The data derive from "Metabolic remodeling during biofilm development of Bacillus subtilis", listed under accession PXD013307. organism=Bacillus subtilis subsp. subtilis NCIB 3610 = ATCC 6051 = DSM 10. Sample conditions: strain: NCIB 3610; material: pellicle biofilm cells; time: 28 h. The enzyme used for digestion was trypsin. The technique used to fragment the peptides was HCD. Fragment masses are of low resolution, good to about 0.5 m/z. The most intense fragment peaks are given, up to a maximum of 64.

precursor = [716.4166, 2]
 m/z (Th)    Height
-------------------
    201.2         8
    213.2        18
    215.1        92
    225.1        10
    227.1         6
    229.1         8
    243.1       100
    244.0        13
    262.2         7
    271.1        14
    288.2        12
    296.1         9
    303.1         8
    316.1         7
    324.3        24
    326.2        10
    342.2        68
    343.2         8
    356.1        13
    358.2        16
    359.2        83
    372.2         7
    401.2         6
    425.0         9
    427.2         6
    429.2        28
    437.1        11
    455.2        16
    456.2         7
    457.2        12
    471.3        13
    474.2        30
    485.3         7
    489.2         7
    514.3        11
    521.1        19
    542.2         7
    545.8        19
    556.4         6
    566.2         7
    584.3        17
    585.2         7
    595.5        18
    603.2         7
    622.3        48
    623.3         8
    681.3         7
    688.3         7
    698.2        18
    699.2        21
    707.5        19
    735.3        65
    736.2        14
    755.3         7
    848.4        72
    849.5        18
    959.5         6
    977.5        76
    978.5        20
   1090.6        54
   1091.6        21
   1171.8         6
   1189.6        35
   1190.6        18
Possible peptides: {"EIVLEILTSMKR": "high"}
Matched intensity: 67%; Cleavages seen: 8 of 11; Taxon: Bacillus subtilis; Precursor neutral mass: 1430.819 Da; Order not shown by the fragments: E1-I2, S9-M10, K11-R12
Identified fragments: 243.1 -> b(2) | 215.1 -> a(2) | 977.5 -> y(8) | 848.4 -> y(7) | 342.2 -> b(3) | 735.3 -> y(6) | 1090.6 -> y(9) | 622.3 -> y(5) | 1189.6 -> y(10) | 324.3 -> b(3)-H2O | 1091.6 -> y(9)+i | 978.5 -> y(8)+i | 707.5 -> prec-H2O^2 | 545.8 -> y(9)^2 | 521.1 -> y(4) | 1190.6 -> y(10)+i | 849.5 -> y(7)+i | 595.5 -> y(10)^2 | 584.3 -> b(5) | 455.2 -> b(4) | 736.2 -> y(6)+i | 225.1 -> b(2)-H2O | 425.0 -> y(7)^2 | 303.1 -> y(2) | 623.3 -> y(5)+i | 566.2 -> b(5)-H2O | 489.2 -> y(8)^2 | 585.2 -> b(5)+i | 959.5 -> y(8)-H2O | 556.4 -> a(5) | 427.2 -> a(4)